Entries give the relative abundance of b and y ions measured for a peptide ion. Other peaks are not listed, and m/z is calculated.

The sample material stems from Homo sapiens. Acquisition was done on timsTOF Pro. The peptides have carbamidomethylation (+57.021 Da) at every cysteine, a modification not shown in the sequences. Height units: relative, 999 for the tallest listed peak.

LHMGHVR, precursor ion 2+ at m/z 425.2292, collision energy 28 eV
599.308,999 "y5";468.268,175 "y4";736.367,155 "y6";382.191,137 "b3";576.271,101 "b5";411.246,86 "y3";251.150,36 "b2"

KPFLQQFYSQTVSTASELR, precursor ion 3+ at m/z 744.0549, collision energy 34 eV
417.246,999 "y3";862.463,982 "y8";763.394,732 "y7";828.425,726 "b14++";634.327,704 "b10++";504.278,653 "y4";482.259,624 "y9++";486.307,613 "b4";445.250,607 "b7++";570.298,601 "b9++"
671.336,596 "y12++";676.362,585 "y6";1052.556,573 "b8";684.851,545 "b11++";546.288,539 "y10++";614.366,477 "b5";1091.569,358 "y10";1467.763,358 "b12";575.315,352 "y5";929.471,324 "y16++"
742.425,318 "b6";1178.601,301 "y11";963.511,244 "y9";1368.695,233 "b11";1139.588,227 "b9";526.782,210 "b8++";889.493,125 "b7"

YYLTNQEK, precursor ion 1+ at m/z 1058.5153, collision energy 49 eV
619.305,999 "y5";895.452,927 "y7";327.134,834 "b2";732.389,752 "y6";440.218,731 "b3";912.410,494 "b7"

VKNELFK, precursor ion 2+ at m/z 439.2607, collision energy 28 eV
650.351,999 "y5";407.265,933 "y3";778.446,800 "y6";294.181,543 "y2";584.340,341 "b5";471.256,338 "b4";536.308,283 "y4";731.409,202 "b6"

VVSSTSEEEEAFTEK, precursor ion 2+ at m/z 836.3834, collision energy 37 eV
724.351,999 "y6";377.203,731 "y3";524.271,618 "y4";982.436,612 "y8";1473.623,593 "y13";595.309,587 "y5";276.155,562 "y2";819.373,481 "b8";690.330,450 "b7";1299.559,425 "y11"
853.394,387 "y7";1111.479,387 "y9";474.256,368 "b5";1198.511,150 "y10";1295.564,119 "b12"

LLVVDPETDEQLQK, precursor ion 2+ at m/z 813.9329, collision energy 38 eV
1087.527,999 "y9";1202.554,995 "y10";388.255,731 "y3";540.339,719 "b5";326.244,577 "b3";861.431,498 "y7";227.175,482 "b2";516.314,478 "y4";990.474,430 "y8";760.384,403 "y6"
425.312,387 "b4";275.171,308 "y2";645.357,296 "y5";766.435,245 "b7";867.482,217 "b8";1513.774,209 "y13";1400.690,197 "y12";1301.622,186 "y11"

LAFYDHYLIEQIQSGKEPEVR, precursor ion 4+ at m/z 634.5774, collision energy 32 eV
629.325,999 "y5";747.346,847 "b6";901.474,798 "y8";635.841,755 "y11++";571.812,733 "y10++";407.725,679 "y7++";753.885,640 "b12++";1021.021,619 "y17++";500.283,548 "y4";700.362,548 "y12++"
1023.493,532 "b8";813.446,521 "y14++";756.904,505 "y13++";1102.553,489 "y18++";963.508,461 "y16++";633.314,451 "b10++";757.420,380 "y6";910.409,337 "b7";451.241,315 "y8++";1029.532,315 "y9"
403.230,277 "y3";1142.616,277 "y10";814.442,206 "y7";1270.675,185 "y11";1131.557,49 "b19++"

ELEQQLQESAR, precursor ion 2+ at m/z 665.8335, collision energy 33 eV
703.373,999 "y6";372.177,847 "b3";243.134,655 "b2";462.231,648 "y4";333.188,582 "y3";590.289,516 "y5";831.432,443 "y7";1088.533,364 "y9";869.436,351 "b7";741.378,291 "b6"
959.490,265 "y8"

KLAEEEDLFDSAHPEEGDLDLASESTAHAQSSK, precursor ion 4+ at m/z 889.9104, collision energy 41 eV
415.212,999 "y8++";728.369,969 "y7";449.235,849 "y4";523.249,831 "y10++";657.331,752 "y6";928.462,746 "b8";566.765,716 "y11++";700.351,716 "b6";1203.560,692 "y12";442.266,668 "b4"
1105.004,662 "y21++";1213.056,632 "b22++";602.284,620 "y12++";916.448,608 "y9";815.378,572 "b7";1006.940,554 "b18++";716.339,536 "y14++";364.688,523 "y7++";920.915,481 "b16++";949.426,463 "b17++"
639.298,457 "b11++";772.881,415 "y15++";1120.995,409 "b20++";520.273,397 "y5";1321.093,397 "b24++";1177.537,331 "b21++";595.782,301 "b10++";1063.482,301 "b19++";1485.686,283 "b13";829.416,253 "y8"
1190.558,253 "b10";1045.491,241 "y10";1132.523,126 "y11"

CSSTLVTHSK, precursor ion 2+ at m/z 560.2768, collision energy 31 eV
571.320,999 "y5";684.404,741 "y6";472.251,494 "y4";749.350,357 "b7";785.452,329 "y7";436.150,269 "b4";872.484,247 "y8";959.516,159 "y9"

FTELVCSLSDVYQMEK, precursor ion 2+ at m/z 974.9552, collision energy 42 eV
491.250,999 "b4";1251.593,940 "b11";950.465,740 "b8";378.166,718 "b3";698.318,703 "y5";407.196,659 "y3";590.318,621 "b5";837.381,621 "b7";1037.497,540 "b9";750.349,511 "b6"
535.254,488 "y4";912.413,488 "y7";1112.529,474 "y9";999.445,451 "y8";1199.561,444 "y10";1359.592,370 "y11";1414.656,311 "b12";797.386,74 "y6"

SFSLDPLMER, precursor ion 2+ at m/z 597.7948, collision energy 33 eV
645.339,999 "y5";435.202,732 "y3";873.450,668 "y7";760.366,643 "y6";304.162,588 "y2";760.388,371 "b7";322.140,311 "b3";548.286,262 "y4";960.482,134 "y8"